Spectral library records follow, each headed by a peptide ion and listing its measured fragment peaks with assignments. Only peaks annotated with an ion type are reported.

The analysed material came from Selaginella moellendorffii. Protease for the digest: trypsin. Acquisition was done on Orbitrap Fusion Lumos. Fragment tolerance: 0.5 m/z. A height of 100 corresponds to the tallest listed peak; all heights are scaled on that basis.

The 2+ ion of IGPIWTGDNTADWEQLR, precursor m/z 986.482
545.7 11 "y4"
567.6 17 "b5"
731.6 55 "y5"
732.6 16 "y5 isotope"
796.7 25 "y13++"
840.6 14 "b8"
846.6 27 "y6"
847.6 17 "y6 isotope"
901.9 100 "y15++"
917.8 20 "y7"
918.7 15 "y7 isotope"
930.3 36 "y16++"
954.6 11 "b9"
977.8 14 "p-H2O++"
1018.7 15 "y8"
1019.8 10 "y8 isotope"
1132.8 26 "y9"
1133.9 18 "y9 isotope"
1223.8 12 "b12-H2O"
1241.9 28 "b12"
1242.9 25 "b12 isotope"
1247.9 29 "y10"
1248.9 16 "y10 isotope"
1304.9 70 "y11"
1305.8 61 "y11 isotope"
1405.8 84 "y12"
1407.0 79 "y12 isotope"
1592.1 42 "y13"
Confidence in the match: very strong

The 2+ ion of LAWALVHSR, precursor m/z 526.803
399.4 9 "y3"
435.0 60 "y7++"
442.4 12 "b4"
498.4 29 "y4"
518.1 100 "p-H2O++"
611.5 25 "y5"
682.5 24 "y6"
683.6 8 "y6 isotope"
868.7 13 "y7"
Confidence in the match: very strong

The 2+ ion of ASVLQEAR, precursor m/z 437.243
240.1 15 "b3-H2O"
246.2 11 "y2"
358.5 34 "y6++"
371.3 20 "b4"
375.3 23 "y3"
428.2 100 "p-H2O++"
499.5 10 "b5"
503.4 66 "y4"
504.4 13 "y4 isotope"
616.5 60 "y5"
617.5 21 "y5 isotope"
628.4 15 "b6"
699.6 7 "b7"
715.6 23 "y6"
716.6 8 "y6 isotope"
Confidence in the match: very strong